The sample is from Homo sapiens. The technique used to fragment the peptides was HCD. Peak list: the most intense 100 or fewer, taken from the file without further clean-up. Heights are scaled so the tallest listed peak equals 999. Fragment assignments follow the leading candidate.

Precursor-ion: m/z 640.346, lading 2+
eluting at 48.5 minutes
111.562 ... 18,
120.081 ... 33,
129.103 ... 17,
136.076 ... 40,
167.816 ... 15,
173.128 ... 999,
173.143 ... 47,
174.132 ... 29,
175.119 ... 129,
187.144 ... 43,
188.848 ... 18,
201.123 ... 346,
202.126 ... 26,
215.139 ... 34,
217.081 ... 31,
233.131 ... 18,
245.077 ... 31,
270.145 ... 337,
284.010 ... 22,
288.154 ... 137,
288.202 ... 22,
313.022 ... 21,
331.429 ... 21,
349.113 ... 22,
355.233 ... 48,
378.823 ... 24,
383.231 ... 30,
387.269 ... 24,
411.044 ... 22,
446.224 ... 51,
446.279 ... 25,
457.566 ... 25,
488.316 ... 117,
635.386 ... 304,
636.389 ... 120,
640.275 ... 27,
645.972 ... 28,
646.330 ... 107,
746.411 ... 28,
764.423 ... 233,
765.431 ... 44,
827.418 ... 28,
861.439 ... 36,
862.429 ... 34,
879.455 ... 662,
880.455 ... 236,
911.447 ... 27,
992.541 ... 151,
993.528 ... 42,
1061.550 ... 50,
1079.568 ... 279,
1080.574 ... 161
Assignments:
175.119  y1 +R
288.202  y2 +I
387.269  y3 +V
488.316  y4 +T
635.386  y5 +F
764.423  y6 +E
879.455  y7 +N(deam)
992.541  y8 +L
1079.568  y9 +S
201.123  b2 +SL
288.154  b3 +S
746.411  y6-H2O
861.439  y7-H2O
862.429  y7-NH3
1061.550  y9-H2O
270.145  b3-H2O
383.231  b4-H2O
173.128  a2
217.081  int N(deam)E-CO
245.077  int N(deam)E
120.081  F immonium
174.132  a2 13C
202.126  b2 13C
636.389  y5 13C
765.431  y6 13C
880.455  y7 13C
1080.574  y9 13C
Ranking: {"SLSLN(deam)EFTVIR": "99%"}
Molecular formula: C57H94N14O19 | Share of listed intensity explained: 85% | Bond coverage: 9 of 10 | Protein match: Zinc finger and BTB domain-containing protein 46 (ZBTB46, Q86UZ6) | Order not shown by the fragments: S1-L2